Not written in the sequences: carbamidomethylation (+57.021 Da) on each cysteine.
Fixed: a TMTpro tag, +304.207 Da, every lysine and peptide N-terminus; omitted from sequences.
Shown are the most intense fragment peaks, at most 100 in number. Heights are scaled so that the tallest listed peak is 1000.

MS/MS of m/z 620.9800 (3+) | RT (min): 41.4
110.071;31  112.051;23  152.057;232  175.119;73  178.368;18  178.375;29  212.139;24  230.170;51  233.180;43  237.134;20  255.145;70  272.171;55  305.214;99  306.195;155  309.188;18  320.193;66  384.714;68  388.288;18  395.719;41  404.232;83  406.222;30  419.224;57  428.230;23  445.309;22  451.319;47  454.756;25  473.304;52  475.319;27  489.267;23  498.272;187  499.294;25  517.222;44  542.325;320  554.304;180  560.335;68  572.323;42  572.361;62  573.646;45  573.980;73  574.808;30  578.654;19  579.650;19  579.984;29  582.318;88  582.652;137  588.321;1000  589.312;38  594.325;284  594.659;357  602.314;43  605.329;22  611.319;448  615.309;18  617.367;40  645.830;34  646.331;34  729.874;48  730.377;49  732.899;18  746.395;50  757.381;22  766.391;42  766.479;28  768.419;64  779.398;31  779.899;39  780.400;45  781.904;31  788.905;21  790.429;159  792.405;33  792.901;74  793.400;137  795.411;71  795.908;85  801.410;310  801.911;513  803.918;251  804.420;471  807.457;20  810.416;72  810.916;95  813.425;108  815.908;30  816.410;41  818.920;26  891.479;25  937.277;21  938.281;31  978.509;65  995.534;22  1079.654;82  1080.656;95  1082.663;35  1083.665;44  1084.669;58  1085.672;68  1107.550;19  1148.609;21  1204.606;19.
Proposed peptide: PAS[Phospho]PESTPRPGQPR
Assignment confidence: 99%
Not ruled out: nothing close
Modifications: phosphorylation on S3
Formula: C70[13C]7H127N22[15N]2O27P
Calculated monoisotopic mass: 1859.9216 Da
Backbone bonds with an ion: 8 of 13
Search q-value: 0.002
Source protein: Perilipin-1 (Plin1, Q8CGN5)
Protein positions: 437-450
Species: Mus musculus
Peak annotations:
175.119	y1
272.171	y2
554.304	y5
807.457	y7
404.232	y7^2
454.756	y8^2
995.534	y9
498.272	y9^2
611.319	y11^2
473.304	b2
255.145	y2-17
790.429	y7-17
395.719	y7-17^2
891.479	y8-17
978.509	y9-17
489.267	y9-18^2
1107.550	y10-17
1204.606	y11-17
602.314	y11-18^2
645.830	y12-98^2
542.325	b3-98
768.419	b5-98
605.329	b9-98^2
746.395	b12-98^2
445.309	a2
588.321	precursor-98^3
615.309	precursor-17^3
305.214	tag ion
646.331	y12-98^2 isotope

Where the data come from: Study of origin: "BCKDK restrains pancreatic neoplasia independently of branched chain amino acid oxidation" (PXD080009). The sample material stems from Mus musculus. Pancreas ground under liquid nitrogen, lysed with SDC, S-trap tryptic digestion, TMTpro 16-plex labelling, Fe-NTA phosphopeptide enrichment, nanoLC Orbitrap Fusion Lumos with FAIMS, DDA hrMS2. Sample details: material: pancreas tissue; extract: phosphopeptide enrichment (Fe-NTA). The sample was digested using trypsin. Peptides were fragmented with HCD and the spectra were recorded on Orbitrap Fusion Lumos.